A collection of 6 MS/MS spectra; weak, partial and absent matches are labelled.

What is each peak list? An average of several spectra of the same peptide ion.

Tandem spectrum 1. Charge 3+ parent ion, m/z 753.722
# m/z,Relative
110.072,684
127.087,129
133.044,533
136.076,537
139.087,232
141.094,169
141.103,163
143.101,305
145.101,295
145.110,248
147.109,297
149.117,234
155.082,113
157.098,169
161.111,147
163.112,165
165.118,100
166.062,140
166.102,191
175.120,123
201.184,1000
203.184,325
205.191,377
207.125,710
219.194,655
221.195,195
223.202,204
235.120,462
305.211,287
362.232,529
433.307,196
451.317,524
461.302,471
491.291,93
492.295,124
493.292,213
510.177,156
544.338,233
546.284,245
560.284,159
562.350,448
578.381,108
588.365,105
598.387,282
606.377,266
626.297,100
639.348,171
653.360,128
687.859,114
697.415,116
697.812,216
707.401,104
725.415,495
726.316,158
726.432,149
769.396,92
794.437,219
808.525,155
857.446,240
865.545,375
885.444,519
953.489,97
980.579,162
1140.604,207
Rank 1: [iTRAQ8plex]-GVTYC[Carbamidomethyl]PHC[Carbamidomethyl]DGPLFK[iTRAQ8plex]
Confidence in the match: firm
PTMs: an iTRAQ 8-plex tag on the N-terminus, carbamidomethylation on C5, carbamidomethylation on C8 and an iTRAQ 8-plex tag on K14
Organism: Escherichia coli
Peak identities: immonium H = 110.072; immonium C(cam) = 133.044; immonium Y = 136.076; tag ion = 305.211; b_1 = 362.232; a_2 = 433.307; y_1 = 451.317; b_2 = 461.302; int(PHC[Carbamidomethyl]D) = 510.177; b_3-H2O = 544.338; b_7++ = 560.284; b_3 = 562.350; y_2 = 598.387; y_9++ = 687.859; a_4 = 697.415; b_9++ = 697.812; b_4-H2O = 707.401; b_4 = 725.415; b_10++ = 726.316; y_4 = 808.525; a_5 = 857.446; y_5 = 865.545; b_5 = 885.444; y_6 = 980.579; y_7 = 1140.604

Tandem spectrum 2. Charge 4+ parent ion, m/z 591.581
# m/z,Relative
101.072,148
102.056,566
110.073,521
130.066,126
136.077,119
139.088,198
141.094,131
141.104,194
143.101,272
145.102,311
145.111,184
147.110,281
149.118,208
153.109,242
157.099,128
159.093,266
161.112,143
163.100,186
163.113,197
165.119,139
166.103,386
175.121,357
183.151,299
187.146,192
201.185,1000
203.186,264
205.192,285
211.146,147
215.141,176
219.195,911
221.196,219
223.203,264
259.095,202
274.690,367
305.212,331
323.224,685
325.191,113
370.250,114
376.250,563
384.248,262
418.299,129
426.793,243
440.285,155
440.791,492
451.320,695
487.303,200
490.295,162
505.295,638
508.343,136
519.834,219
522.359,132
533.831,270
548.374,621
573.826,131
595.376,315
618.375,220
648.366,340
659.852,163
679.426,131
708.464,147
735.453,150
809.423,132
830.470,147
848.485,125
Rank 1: [iTRAQ8plex]-ANTGVTLEPIN[Deamidated]SQNAPK[iTRAQ8plex]
Confidence in the match: tentative
Competing matches: [iTRAQ8plex]-ANTGVTLEPINSQN[Deamidated]APK[iTRAQ8plex], tentative
Organism: Escherichia coli
Peak identities for the first candidate: immonium Q = 101.072; immonium E = 102.056; y_2++ = 274.690; tag ion = 305.212; b_1 = 376.250; y_1 = 451.320; b_2 = 490.295; y_2 = 548.374; b_4 = 648.366; b_6-H2O = 830.470; b_6 = 848.485

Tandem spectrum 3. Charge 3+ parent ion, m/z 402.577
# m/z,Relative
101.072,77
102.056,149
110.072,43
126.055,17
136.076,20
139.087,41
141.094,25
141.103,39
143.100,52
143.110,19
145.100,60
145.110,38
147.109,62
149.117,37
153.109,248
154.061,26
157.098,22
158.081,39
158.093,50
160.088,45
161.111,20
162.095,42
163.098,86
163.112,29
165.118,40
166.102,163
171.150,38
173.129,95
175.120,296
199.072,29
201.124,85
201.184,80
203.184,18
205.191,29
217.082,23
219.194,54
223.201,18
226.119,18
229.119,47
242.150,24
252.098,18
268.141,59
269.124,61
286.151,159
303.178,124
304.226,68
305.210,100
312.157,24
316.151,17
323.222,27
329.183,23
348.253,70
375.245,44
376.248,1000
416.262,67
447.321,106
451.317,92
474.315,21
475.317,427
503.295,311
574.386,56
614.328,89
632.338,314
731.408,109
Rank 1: [iTRAQ8plex]-AVVESIQR
Confidence in the match: firm
PTMs: an iTRAQ 8-plex tag on the N-terminus
Organism: Escherichia coli
Peak identities: immonium Q = 101.072; immonium E = 102.056; y_1-NH3 = 158.093; int(SI-CO) = 173.129; y_1 = 175.120; int(ES-H2O) = 199.072; int(SI) = 201.124; int(ES) = 217.082; int(VE) = 229.119; int(IQ) = 242.150; y_2-NH3 = 286.151; y_2 = 303.178; tag ion = 305.210; int(VES) = 316.151; int(SIQ) = 329.183; a_1 = 348.253; b_1 = 376.248; y_3 = 416.262; a_2 = 447.321; b_2 = 475.317; y_4 = 503.295; b_3 = 574.386; y_5-H2O = 614.328; y_5 = 632.338; y_6 = 731.408

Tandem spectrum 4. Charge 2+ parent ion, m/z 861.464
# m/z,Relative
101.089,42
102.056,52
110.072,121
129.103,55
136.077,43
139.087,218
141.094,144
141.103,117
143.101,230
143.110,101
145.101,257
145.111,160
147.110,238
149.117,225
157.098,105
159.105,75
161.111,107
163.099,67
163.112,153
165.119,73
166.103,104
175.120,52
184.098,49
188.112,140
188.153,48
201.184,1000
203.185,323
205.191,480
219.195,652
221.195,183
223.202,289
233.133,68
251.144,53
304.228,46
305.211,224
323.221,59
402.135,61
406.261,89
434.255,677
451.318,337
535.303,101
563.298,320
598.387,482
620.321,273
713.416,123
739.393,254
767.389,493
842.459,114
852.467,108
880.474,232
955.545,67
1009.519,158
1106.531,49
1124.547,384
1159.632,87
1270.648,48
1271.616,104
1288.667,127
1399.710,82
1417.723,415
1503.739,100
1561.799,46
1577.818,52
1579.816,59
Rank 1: [iTRAQ8plex]-EEGFIEDFK[iTRAQ8plex]
Confidence in the match: firm
PTMs: an iTRAQ 8-plex tag on the N-terminus and an iTRAQ 8-plex tag on K9
Organism: Escherichia coli
Peak identities: immonium E = 102.056; tag ion = 305.211; a_1 = 406.261; b_1 = 434.255; y_1 = 451.318; a_2 = 535.303; b_2 = 563.298; y_2 = 598.387; b_3 = 620.321; y_3 = 713.416; a_4 = 739.393; b_4 = 767.389; y_4 = 842.459; parent-H2O++ = 852.467; b_5 = 880.474; y_5 = 955.545; b_6 = 1009.519; b_7-H2O = 1106.531; b_7 = 1124.547; y_7 = 1159.632; b_8 = 1271.616; y_8 = 1288.667

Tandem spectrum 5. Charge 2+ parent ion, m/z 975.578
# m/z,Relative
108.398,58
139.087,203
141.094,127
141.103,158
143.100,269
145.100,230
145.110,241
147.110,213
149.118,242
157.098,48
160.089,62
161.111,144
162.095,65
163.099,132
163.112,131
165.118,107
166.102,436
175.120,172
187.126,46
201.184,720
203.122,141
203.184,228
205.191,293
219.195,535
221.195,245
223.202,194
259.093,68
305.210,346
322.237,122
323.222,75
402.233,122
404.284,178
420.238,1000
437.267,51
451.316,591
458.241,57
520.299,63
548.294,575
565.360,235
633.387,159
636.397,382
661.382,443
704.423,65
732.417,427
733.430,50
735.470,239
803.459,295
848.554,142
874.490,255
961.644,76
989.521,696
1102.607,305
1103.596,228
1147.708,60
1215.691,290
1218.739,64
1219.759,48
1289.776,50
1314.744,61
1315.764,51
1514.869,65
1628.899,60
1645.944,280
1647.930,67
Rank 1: [iTRAQ8plex]-DQLAAADIIVANK[iTRAQ8plex]
Confidence in the match: firm
PTMs: an iTRAQ 8-plex tag on the N-terminus and an iTRAQ 8-plex tag on K13
Organism: Escherichia coli
Peak identities: tag ion = 305.210; b_1 = 420.238; y_1 = 451.316; a_2 = 520.299; b_2 = 548.294; y_2 = 565.360; a_3 = 633.387; y_3 = 636.397; b_3 = 661.382; a_4 = 704.423; b_4 = 732.417; b_4 13C = 733.430; y_4 = 735.470; b_5 = 803.459; y_5 = 848.554; b_6 = 874.490; y_6 = 961.644; b_7 = 989.521; b_8 = 1102.607; b_8 13C = 1103.596; y_8 = 1147.708; b_9 = 1215.691; y_9 = 1218.739; y_9 13C = 1219.759; y_10 = 1289.776; b_10 = 1314.744; b_10 13C = 1315.764

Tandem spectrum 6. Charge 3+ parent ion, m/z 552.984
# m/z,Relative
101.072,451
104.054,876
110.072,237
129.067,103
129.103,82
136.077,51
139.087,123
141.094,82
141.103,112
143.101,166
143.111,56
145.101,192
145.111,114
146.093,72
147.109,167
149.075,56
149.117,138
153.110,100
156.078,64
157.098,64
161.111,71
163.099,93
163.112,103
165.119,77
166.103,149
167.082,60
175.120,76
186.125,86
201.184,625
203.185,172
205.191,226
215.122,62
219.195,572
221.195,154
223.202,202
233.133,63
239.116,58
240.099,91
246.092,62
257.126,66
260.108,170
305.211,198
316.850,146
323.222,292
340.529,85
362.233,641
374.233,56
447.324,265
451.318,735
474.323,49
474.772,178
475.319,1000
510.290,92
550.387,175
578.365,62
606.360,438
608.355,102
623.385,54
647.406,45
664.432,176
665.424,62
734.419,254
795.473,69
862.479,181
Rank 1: [iTRAQ8plex]-GIMQQMNVK[iTRAQ8plex]
Confidence in the match: firm
PTMs: an iTRAQ 8-plex tag on the N-terminus and an iTRAQ 8-plex tag on K9
Organism: Escherichia coli
Peak identities: immonium Q = 101.072; immonium M = 104.054; int(MN) = 246.092; int(QQ) = 257.126; int(MQ) = 260.108; tag ion = 305.211; b_1 = 362.233; a_2 = 447.324; y_1 = 451.318; b_2 = 475.319; y_2 = 550.387; a_3 = 578.365; b_3 = 606.360; y_3-NH3 = 647.406; y_3 = 664.432; y_3 13C = 665.424; b_4 = 734.419; y_4 = 795.473; b_5 = 862.479

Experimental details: The sample originates from Escherichia coli. Fragmentation mode: HCD.